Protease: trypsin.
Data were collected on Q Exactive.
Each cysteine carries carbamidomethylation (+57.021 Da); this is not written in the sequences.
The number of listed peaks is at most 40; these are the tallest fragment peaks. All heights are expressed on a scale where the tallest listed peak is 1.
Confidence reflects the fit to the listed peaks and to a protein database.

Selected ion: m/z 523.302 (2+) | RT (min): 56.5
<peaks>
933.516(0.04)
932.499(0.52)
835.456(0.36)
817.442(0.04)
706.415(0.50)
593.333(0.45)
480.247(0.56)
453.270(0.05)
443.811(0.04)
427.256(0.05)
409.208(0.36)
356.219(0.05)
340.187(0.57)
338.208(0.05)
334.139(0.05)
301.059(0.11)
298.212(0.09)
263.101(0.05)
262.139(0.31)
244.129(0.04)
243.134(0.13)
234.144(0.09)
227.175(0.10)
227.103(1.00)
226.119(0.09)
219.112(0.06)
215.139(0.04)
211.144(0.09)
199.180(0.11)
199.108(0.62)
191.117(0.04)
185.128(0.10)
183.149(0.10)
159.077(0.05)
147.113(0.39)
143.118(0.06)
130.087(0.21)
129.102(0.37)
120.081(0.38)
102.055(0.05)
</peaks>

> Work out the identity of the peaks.
102.055 = imm. E, 120.081 = imm. F, 129.102 = y1-H2O, 130.087 = y1-NH3, 147.113 = y1, 183.149 = a2, 185.128 = internal-IA, 191.117 = internal-AF-CO, 199.108 = internal-PE-CO, 199.180 = internal-II-CO, 211.144 = b2, 215.139 = internal-EI-CO, 219.112 = internal-AF, 227.103 = internal-PE, 227.175 = internal-II, 243.134 = internal-EI, 244.129 = y2-H2O, 262.139 = y2, 263.101 = internal-FD, 298.212 = internal-IIA, 334.139 = internal-AFD, 338.208 = internal-EII-H2O, 340.187 = b3, 356.219 = internal-EII, 409.208 = y3, 427.256 = internal-EIIA, 453.270 = b4, 480.247 = y4, 593.333 = y5, 706.415 = y6, 817.442 = y7-H2O, 835.456 = y7

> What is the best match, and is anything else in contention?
{"IPEIIAFDK": "99%"}

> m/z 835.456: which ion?
m/z 835.456, ion y7, the last 7 residues (EIIAFDK), charge 1+.

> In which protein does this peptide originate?
Polysaccharide deacetylase (TPHV1_420004, A0A0B7GW43, Treponema phagedenis), residues 60 to 68.

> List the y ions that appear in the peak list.
y1, y2, y3, y4, y5, y6 and y7.